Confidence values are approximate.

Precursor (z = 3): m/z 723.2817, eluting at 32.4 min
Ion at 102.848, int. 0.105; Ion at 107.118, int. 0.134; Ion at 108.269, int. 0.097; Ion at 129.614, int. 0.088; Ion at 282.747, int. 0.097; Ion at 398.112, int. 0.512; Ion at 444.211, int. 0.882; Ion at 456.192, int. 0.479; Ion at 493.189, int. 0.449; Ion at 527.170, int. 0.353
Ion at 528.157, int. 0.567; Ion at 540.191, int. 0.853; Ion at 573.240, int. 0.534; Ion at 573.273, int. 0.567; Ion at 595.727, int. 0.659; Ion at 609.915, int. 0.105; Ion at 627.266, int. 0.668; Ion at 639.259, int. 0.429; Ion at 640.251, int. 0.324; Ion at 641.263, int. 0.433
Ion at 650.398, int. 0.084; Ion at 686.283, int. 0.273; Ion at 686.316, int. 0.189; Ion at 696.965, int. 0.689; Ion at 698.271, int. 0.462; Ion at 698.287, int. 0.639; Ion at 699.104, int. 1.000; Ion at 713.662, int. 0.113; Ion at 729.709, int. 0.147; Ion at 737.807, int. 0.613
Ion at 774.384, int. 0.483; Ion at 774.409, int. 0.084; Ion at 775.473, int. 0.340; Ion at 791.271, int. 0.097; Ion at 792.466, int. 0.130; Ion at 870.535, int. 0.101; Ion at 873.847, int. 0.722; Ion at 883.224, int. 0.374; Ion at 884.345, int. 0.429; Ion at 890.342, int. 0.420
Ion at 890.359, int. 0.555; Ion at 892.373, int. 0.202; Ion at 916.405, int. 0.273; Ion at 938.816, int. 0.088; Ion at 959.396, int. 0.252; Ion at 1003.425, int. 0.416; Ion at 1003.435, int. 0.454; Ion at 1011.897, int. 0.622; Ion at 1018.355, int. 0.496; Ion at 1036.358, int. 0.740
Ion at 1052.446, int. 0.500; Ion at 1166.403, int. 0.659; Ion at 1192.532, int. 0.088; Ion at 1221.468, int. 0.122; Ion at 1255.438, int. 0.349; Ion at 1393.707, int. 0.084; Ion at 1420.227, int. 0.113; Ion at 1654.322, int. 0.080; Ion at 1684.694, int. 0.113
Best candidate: [Acetyl]-MDHGGVGPY[Phospho]ELGMEHC[Carbamidomethyl]EK - 90%
Theoretical neutral mass: 2166.8210 Da; Backbone bonds with an ion: 6 of 17; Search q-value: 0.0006; Organism: Homo sapiens; Observed mass: 2166.823 Da; Residues whose order the peaks leave open: M1-G5, G7-Y9, G12-E14, H15-K18
Ion assignments: 540.19 b5 | 573.24 y4 | 639.26 b6 | 890.34 y7 | 1003.44 y8 | 1018.36 b9-H2O | 1036.36 b9

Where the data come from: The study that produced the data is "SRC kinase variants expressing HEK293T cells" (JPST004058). The sample analysed here came from Homo sapiens. Conditions of this sample: strain: HEK293T; material: cell lysate; extract: TiO2 phosphopeptide enrichment. Digestion: trypsin.